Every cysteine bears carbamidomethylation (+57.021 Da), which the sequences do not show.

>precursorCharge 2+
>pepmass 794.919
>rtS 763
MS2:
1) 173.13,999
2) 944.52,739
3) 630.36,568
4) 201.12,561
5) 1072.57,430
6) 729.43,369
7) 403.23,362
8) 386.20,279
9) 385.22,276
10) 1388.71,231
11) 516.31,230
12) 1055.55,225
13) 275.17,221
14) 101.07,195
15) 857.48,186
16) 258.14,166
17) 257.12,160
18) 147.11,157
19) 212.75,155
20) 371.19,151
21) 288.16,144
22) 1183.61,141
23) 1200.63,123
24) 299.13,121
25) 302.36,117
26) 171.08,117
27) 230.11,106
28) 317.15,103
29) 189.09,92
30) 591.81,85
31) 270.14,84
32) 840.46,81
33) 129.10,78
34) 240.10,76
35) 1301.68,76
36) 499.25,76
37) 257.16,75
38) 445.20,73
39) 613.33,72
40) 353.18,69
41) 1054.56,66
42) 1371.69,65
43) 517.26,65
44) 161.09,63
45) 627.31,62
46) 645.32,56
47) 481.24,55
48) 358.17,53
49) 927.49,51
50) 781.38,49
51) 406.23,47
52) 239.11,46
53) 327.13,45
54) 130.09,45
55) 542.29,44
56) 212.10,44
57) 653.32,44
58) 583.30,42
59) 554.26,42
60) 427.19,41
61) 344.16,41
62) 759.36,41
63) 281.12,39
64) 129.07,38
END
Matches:
  TVSTQQSQVNIQQK 99%
Modified residues: none | Chemical formula: C65H113N21O25 | Calculated mass: 1587.8216 Da | Bonds covered: 12 of 13 | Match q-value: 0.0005 | Source protein: Flagellar P-ring protein (flgI, Q5ZW64) | Species: Legionella pneumophila | Order not shown by the fragments: T1-V2
Marked peaks:
* 101.07 = immonium Q
* 129.10 = y1-H2O
* 130.09 = y1-NH3
* 147.11 = y1
* 161.09 = internal ST-CO
* 171.08 = internal ST-H2O
* 173.13 = a2
* 189.09 = internal ST
* 201.12 = b2
* 212.10 = internal TQ-H2O
* 230.11 = internal TQ
* 257.12 = internal QQ
* 257.16 = y2-H2O
* 258.14 = y2-NH3
* 270.14 = b3-H2O
* 275.17 = y2
* 288.16 = b3
* 299.13 = internal STQ-H2O
* 317.15 = internal STQ
* 344.16 = internal QQS
* 358.17 = internal TQQ
* 371.19 = b4-H2O
* 385.22 = y3-H2O
* 386.20 = y3-NH3
* 403.23 = y3
* 445.20 = internal STQQ
* 499.25 = b5-H2O
* 516.31 = y4
* 517.26 = b5
* 591.81 = y10-H2O(2+)
* 613.33 = y5-NH3
* 627.31 = b6-H2O
* 630.36 = y5
* 645.32 = b6
* 729.43 = y6
* 840.46 = y7-NH3
* 857.48 = y7
* 927.49 = y8-NH3
* 944.52 = y8
* 1054.56 = y9-H2O
* 1055.55 = y9-NH3
* 1072.57 = y9
* 1183.61 = y10-NH3
* 1200.63 = y10
* 1301.68 = y11
* 1371.69 = y12-NH3
* 1388.71 = y12

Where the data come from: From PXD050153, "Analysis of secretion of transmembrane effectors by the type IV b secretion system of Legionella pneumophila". organism=Legionella pneumophila. Enzyme used for proteolysis: trypsin. MS instrument: Q Exactive | fragmentation: HCD.